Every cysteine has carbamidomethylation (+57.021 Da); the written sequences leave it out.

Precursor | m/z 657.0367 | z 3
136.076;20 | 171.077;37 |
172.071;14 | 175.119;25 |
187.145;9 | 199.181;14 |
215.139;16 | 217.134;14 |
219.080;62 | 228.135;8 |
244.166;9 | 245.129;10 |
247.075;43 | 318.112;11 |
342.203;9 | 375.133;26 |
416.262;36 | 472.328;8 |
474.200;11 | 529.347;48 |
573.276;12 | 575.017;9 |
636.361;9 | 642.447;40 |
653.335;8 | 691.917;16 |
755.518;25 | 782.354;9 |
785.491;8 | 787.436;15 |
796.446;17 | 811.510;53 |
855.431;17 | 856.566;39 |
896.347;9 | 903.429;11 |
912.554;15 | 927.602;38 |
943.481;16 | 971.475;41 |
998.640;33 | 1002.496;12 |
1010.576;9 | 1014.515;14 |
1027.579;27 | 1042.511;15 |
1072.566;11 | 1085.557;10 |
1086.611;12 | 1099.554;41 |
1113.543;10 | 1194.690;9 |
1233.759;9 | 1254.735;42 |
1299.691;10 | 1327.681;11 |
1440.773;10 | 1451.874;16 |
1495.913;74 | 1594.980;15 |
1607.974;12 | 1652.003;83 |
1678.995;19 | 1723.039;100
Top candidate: no reliable match
Precursor neutral mass: 1968.088 Da

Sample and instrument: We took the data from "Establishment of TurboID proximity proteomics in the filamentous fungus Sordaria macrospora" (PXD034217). The sample comes from Sordaria macrospora. The enzyme used for digestion was trypsin. The instrument was Q Exactive HF. The software merged each recognised isotope cluster into one peak at charge 1.